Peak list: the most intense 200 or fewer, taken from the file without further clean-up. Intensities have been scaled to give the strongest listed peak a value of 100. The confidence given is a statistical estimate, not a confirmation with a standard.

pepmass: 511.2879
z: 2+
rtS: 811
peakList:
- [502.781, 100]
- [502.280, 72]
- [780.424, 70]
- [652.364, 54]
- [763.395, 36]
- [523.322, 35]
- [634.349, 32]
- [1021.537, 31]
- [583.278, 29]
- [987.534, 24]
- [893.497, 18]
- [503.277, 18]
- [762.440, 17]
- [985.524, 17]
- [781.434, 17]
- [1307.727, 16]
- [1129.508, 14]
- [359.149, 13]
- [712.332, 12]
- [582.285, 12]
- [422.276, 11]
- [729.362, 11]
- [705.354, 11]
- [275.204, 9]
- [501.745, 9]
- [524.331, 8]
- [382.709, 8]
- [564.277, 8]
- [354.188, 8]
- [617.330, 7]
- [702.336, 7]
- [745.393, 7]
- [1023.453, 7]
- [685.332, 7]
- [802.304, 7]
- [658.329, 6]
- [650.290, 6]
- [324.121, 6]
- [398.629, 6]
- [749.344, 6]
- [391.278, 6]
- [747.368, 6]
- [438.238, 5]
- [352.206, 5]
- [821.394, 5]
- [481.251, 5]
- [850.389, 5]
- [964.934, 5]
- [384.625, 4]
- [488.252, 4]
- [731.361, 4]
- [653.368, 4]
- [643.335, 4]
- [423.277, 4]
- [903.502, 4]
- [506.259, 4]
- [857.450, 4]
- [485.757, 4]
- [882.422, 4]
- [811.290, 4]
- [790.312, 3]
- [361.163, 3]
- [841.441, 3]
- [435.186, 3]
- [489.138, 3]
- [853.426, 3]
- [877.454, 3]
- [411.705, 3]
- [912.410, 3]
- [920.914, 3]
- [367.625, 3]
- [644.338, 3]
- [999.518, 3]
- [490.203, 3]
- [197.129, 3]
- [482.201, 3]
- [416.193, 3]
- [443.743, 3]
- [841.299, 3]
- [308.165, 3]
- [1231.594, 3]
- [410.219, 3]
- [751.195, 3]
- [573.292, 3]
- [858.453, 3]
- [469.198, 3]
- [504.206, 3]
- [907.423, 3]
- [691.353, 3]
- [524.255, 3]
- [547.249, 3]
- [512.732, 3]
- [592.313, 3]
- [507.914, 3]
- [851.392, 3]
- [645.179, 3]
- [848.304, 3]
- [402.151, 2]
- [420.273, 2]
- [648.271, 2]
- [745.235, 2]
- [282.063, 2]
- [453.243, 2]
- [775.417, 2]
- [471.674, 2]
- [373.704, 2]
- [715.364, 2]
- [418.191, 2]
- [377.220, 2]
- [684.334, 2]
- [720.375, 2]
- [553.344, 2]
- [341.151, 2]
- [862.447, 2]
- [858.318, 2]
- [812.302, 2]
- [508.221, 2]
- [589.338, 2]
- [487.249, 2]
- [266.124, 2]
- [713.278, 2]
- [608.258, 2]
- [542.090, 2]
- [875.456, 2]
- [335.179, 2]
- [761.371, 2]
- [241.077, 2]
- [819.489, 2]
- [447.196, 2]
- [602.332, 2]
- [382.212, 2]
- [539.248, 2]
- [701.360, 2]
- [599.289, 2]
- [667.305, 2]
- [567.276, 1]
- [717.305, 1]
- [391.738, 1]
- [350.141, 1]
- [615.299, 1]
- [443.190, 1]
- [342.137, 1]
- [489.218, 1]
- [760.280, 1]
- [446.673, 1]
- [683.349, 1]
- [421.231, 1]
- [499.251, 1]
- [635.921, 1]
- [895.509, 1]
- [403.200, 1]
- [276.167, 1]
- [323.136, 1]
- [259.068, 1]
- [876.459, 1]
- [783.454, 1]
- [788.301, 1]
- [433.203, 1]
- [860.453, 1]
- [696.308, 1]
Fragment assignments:
275.204,y2 +KK
422.276,y3 +F
523.322,y4 +T
652.364,y5 +E
780.424,y6 +Q
893.497,y7 +L
499.251,b4
747.368,b6 +TF
875.456,b7 +K
438.238,b7(2+)
634.349,y5-H2O
763.395,y6-NH3
582.285,b5-H2O
583.278,b5-NH3
729.362,b6-H2O
857.450,b7-H2O
502.280,prec-H2O(2+)
502.781,prec-NH3(2+)
377.220,int(TFK)
506.259,int(ETFK)
423.277,y3+i
653.368,y5+i
781.434,y6+i
858.453,b7-H2O+i
876.459,b7+i
Call: QLQETFKK
Assignment confidence: very high, 99%
Error: +0.8 ppm; Intensity explained: 50%; Bonds covered: 7 of 7; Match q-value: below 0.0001; Source protein: Tyrosine--tRNA ligase (SAMN05444388_104199, A0A1M5MKE5); Protein positions: 200-207; Neutral mass: 1020.561 Da; Order not shown by the fragments: none

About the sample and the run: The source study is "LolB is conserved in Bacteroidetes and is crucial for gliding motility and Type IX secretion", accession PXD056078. Source species: Flavobacterium johnsoniae. Enzyme used for proteolysis: trypsin. Measurements were performed with timsTOF Pro as the instrument.